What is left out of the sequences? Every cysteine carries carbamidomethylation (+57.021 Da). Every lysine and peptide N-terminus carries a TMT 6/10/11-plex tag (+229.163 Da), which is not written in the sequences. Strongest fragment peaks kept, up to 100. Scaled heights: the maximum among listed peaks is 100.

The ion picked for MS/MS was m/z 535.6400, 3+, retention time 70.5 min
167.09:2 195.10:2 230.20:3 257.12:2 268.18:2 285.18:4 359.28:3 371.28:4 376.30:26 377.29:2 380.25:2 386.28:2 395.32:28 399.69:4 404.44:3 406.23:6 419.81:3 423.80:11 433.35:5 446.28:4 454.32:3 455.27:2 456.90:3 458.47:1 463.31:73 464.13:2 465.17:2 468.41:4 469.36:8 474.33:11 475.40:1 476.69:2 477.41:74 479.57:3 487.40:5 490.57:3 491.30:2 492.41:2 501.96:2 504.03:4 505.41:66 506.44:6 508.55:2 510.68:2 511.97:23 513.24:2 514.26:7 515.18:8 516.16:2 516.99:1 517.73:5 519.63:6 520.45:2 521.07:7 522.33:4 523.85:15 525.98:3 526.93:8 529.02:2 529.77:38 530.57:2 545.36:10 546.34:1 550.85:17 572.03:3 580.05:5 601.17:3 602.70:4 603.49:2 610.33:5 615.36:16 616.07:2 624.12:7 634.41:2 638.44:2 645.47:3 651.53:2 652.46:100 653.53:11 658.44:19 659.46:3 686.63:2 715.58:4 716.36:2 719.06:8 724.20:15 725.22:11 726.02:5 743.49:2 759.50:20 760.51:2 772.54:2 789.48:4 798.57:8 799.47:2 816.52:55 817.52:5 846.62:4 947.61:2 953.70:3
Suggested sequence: ESVITGHFEK
Probability correct: 0.99
Precursor mass error: +0.4 ppm | Bonds covered: 8 of 9 | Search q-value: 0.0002 | Protein: Serine/threonine-protein kinase LMTK2 (LMTK2, Q8IWU2) | Species: Homo sapiens | Measured neutral mass: 1603.898 Da | Order not shown by the fragments: E1-S2
Interpreted peaks: 376.30 -> y1, 377.29 -> y1 M+1, 380.25 -> b5²⁺, 395.32 -> y4²⁺, 423.80 -> y5²⁺, 446.28 -> b2, 474.33 -> y6²⁺, 477.41 -> b7²⁺, 487.40 -> y2-H2O, 505.41 -> y2, 506.44 -> y2 M+1, 529.77 -> p-H2O³⁺, 545.36 -> b3, 546.34 -> b3 M+1, 550.85 -> b8²⁺, 652.46 -> y3, 653.53 -> y3 M+1, 658.44 -> b4, 659.46 -> b4 M+1, 759.50 -> b5, 760.51 -> b5 M+1, 789.48 -> y4, 816.52 -> b6, 817.52 -> b6 M+1, 846.62 -> y5, 947.61 -> y6, 953.70 -> b7

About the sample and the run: Material from Homo sapiens was analysed. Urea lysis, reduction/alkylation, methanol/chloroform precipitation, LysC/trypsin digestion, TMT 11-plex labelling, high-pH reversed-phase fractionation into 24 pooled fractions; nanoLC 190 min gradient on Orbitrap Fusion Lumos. Experimental condition: run type: fraction series; strain: Jurkat; material: cells; health: T-cell acute lymphoblastic leukemia cell line; time: 4 hours; tmt channels: vehicle (DMSO) x3, ALV1 1 µM, ALV2 1 µM; fraction: 20. Protease for the digest: trypsin. The spectra come from Orbitrap Fusion Lumos, and fragmentation was by CID. Fragment m/z values are accurate only to about 0.5.